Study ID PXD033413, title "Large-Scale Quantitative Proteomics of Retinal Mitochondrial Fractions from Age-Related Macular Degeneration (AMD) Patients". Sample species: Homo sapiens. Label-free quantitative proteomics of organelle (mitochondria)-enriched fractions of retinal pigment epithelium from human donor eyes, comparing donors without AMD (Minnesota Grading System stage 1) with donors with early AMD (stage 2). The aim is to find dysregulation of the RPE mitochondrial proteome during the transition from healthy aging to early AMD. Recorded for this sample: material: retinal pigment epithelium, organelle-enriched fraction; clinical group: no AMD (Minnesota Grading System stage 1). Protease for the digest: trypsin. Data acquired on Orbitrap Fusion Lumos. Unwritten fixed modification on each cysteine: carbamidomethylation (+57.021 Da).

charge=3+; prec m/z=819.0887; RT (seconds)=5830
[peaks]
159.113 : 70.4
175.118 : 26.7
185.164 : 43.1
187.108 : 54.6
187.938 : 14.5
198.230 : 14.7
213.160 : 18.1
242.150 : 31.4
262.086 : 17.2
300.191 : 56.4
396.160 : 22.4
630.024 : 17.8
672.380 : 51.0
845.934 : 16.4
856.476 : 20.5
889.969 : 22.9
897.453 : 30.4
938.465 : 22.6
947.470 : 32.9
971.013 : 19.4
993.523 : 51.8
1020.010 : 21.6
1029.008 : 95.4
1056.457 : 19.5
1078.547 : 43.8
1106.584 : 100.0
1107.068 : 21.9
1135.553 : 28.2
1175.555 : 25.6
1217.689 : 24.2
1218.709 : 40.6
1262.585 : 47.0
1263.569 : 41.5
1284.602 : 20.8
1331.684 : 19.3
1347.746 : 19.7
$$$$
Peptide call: SVIVYDTNTENILHTLTQHTR
Match probability: 90%
Modified residues: none | Formula: C106H171N31O36 | Theoretical neutral mass: 2454.2503 Da | Precursor error: -2.5 ppm | Bond coverage: 8 of 20 | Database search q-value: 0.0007 | From protein: WD repeat, SAM and U-box domain-containing protein 1 (WDSUB1, Q8N9V3) | Location: 262-282 | Protein's organism: Homo sapiens | Stretches of unproven order: S1-V2, T7-L13, T15-T20
Identified fragments: 159.113 a2+, 175.118 y1+, 185.164 int(VI-CO), 187.108 b2+, 213.160 int(VI), 300.191 b3+, 856.476 y7+, 889.969 y15++, 938.465 y16-H2O++, 947.470 y16++, 993.523 y8+, 1020.010 y17-H2O++, 1029.008 y17++, 1078.547 y18++